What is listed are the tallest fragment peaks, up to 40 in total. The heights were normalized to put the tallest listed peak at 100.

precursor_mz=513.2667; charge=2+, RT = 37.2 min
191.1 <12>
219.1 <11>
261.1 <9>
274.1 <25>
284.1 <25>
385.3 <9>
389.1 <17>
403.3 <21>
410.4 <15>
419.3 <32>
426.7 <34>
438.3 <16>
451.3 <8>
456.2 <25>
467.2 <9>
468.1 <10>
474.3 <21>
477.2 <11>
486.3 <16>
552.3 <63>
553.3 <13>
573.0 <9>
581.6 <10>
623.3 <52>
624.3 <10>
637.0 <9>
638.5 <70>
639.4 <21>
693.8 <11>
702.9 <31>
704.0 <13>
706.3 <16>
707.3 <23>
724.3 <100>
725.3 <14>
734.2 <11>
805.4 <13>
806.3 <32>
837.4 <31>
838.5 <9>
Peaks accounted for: 274.1 y2+ or a3+ | 284.1 b3-H2O+ | 385.3 b4-H2O+ | 389.1 y3+ | 403.3 b4+ | 419.3 y7++ | 456.2 b5-H2O+ | 474.3 b5+ | 552.3 y4+ | 553.3 y4+ isotope | 623.3 y5+ | 624.3 y5+ isotope | 706.3 y6-H2O+ | 707.3 y6-NH3+ | 724.3 y6+ | 725.3 y6+ isotope | 734.2 b7-H2O+ | 837.4 y7+ | 838.5 y7+ isotope
Suggested sequence: STITAYDVR
Chance of being right: 0.99
Mods: none
Mass error: -0.1 ppm
Cleavages seen: 5 of 8
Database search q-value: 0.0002
From protein: Kinesin (TCDM_12876, V5AK68)
Location: 927-935
Taxon: Trypanosoma cruzi
Measured neutral mass: 1024.519 Da
Stretches of unproven order: S1-T2, D7-R9

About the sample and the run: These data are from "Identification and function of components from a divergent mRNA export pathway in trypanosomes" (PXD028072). Source organism: Trypanosoma cruzi Dm28c. Recorded for this sample: strain: Dm28c; genotype: wild type. Proteolytic enzyme: trypsin. Acquisition was done on LTQ Orbitrap XL ETD. Low-resolution MS/MS; allow 0.5 m/z on fragment masses.